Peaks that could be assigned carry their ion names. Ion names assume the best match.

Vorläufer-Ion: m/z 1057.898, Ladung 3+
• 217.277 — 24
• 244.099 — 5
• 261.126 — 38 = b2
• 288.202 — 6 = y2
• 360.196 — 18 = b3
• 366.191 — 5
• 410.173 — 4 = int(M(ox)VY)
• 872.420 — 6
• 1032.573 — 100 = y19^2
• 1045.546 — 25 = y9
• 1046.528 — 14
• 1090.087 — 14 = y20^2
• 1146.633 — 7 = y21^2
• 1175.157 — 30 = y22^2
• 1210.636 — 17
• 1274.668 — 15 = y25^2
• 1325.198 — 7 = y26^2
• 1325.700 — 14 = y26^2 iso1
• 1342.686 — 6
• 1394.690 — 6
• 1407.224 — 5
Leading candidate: LM(ox)VYTGAAGIDPATVLPLVIDAGTNREELR [very likely]
Modifications: oxidation on M2
Formula: C139H231N37O45S
Intensity explained: 76%
Bond coverage: 10 of 29
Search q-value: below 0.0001
Measured neutral mass: 3170.672 Da
Residues whose order the peaks leave open: L1-M2, G6-A8, P12-D21, A22-E28, L29-R30

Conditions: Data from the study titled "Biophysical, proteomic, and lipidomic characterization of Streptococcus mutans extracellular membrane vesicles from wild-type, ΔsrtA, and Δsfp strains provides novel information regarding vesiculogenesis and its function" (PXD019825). Taxon: Streptococcus mutans serotype C. enzyme=trypsin. The data come from Q Exactive HF.